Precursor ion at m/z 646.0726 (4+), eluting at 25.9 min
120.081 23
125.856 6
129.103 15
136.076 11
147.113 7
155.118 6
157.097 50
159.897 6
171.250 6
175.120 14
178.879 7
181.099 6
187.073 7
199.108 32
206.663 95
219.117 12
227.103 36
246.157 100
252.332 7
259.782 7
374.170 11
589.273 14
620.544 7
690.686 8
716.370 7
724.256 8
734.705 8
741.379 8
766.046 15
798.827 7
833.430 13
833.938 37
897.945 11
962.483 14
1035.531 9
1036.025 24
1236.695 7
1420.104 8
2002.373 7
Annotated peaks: y1 +R = 175.120, y2 +A = 246.157, y5 +PMD = 589.273, y8 +PLY = 962.483, y12++ = 716.370, y14++ +PH = 833.430, y15++ +E = 897.945, y17++ +FQ = 1035.531, y17+++ = 690.686, y19+++ +PE = 766.046, b2 +VG = 157.097, a2 = 129.103, internal GE = 187.073, internal EP-CO = 199.108, internal EP = 227.103, internal PEF = 374.170, imm. F = 120.081, imm. Y = 136.076
Possible sequences:
* VGEPEFQEPHGQRKPLYPMDAR, 90%
Mods: none
Formula: C114H173N33O34S
Theoretical neutral mass: 2580.2543 Da
Error: +2.7 ppm
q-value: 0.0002
Protein match: DNA-directed RNA polymerase subunit beta (PF1564, Q8U0M3)
Position in protein: 69-90
Precursor neutral mass: 2580.261 Da

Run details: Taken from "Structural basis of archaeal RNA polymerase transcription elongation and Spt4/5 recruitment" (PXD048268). Material from Pyrococcus furiosus was analysed. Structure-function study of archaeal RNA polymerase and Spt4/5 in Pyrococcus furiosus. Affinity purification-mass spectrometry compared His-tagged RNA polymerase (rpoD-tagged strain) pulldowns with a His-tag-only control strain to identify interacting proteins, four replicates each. Sample conditions: material: His-tag affinity eluate from cell lysate; genotype: His-tagged rpoD (RNA polymerase subunit D); treatment: pulldown bait: His-tagged RNA polymerase; time: 12 hours growth; medium: half-strength SME with yeast extract, peptone, pyruvate; setting: 95 °C, anaerobic. Proteolysis: trypsin. Instrument: Q Exactive HF.